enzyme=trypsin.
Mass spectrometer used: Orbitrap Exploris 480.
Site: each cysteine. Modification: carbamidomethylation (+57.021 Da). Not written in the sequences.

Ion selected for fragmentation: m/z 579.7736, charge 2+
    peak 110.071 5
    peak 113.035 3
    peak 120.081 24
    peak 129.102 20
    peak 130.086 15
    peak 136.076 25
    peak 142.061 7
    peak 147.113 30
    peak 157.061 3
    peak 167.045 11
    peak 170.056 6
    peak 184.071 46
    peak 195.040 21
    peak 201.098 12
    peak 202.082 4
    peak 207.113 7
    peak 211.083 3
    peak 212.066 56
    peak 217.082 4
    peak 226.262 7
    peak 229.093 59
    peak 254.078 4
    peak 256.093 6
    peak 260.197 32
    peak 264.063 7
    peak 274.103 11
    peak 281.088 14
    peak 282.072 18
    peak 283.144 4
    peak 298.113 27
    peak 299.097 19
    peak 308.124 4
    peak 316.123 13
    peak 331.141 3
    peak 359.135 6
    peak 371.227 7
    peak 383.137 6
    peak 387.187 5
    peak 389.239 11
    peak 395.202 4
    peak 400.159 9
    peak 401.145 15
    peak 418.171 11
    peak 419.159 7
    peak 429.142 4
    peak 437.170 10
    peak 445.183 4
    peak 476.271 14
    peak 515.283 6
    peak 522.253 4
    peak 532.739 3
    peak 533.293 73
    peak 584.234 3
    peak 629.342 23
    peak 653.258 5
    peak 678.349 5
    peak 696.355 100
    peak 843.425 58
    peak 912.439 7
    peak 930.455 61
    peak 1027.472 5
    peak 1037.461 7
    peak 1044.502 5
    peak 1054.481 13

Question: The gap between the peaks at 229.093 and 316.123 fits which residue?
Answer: Spacing 87.030 -> serine (S), residue mass 87.032.

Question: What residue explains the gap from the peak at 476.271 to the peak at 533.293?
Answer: Peak-to-peak difference 57.022; matches glycine (G), residue mass 57.021.

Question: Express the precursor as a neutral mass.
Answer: 1157.533 Da, which is the difference m/z − 1.00728 multiplied by 2.

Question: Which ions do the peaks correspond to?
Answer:
mz,ion
120.081,immonium F
129.102,y1-H2O
130.086,y1-NH3
136.076,immonium Y
147.113,y1
184.071,internal NS-H2O
201.098,a2
202.082,internal NS
211.083,b2-H2O
212.066,b2-NH3
217.082,internal SE
229.093,b2
256.093,internal GSE-H2O
260.197,y2
274.103,internal GSE
298.113,b3-H2O
299.097,b3-NH3
308.124,internal YGS
316.123,b3
371.227,y3-H2O
387.187,internal GSEL
389.239,y3
445.183,b4-H2O
476.271,y4
515.283,y5-H2O
533.293,y5
678.349,y6-H2O
696.355,y6
843.425,y7
912.439,y8-H2O
930.455,y8
1027.472,y9-NH3
1044.502,y9

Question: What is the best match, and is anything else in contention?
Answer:
* NNSFYGSELK (secure)

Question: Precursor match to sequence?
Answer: From the calculated m/z, 579.7749, an error of -2.3 ppm follows.